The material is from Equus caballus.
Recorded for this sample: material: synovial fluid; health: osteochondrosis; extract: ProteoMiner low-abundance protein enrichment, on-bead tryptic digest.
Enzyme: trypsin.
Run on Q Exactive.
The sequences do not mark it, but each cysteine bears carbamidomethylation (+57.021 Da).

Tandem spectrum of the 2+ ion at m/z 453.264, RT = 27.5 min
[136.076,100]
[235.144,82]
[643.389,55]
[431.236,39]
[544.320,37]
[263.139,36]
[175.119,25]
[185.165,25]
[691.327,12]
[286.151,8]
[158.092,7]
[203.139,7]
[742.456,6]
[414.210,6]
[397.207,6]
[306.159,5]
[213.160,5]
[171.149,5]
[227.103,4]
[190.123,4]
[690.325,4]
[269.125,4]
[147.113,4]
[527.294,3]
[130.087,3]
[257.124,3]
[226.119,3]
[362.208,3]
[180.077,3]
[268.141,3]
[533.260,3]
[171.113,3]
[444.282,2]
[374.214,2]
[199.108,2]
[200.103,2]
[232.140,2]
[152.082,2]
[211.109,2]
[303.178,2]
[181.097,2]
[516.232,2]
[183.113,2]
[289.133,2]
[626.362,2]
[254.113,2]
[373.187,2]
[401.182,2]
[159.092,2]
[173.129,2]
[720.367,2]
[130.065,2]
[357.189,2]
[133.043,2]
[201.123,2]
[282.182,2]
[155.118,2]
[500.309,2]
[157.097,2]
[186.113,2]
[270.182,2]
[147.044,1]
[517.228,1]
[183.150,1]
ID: YVVIGAQR - 0.99
Modified residues: none
Formula: C41H68N12O11
Share of listed intensity explained: 80%
Bond coverage: 7 of 7
Precursor neutral mass: 904.513 Da
Order not shown by the fragments: none
Peak identities: 136.076 = Imm-Y | 158.092 = y1-NH3 | 171.113 = internal-IG | 175.119 = y1 | 185.165 = internal-VI-CO | 200.103 = internal-AQ | 213.160 = internal-VI | 235.144 = a2 | 257.124 = internal-GAQ | 263.139 = b2 | 270.182 = internal-VIG | 286.151 = y2-NH3 | 303.178 = y2 | 357.189 = y3-NH3 | 362.208 = b3 | 374.214 = y3 | 414.210 = y4-NH3 | 431.236 = y4 | 527.294 = y5-NH3 | 544.320 = y5 | 626.362 = y6-NH3 | 643.389 = y6 | 742.456 = y7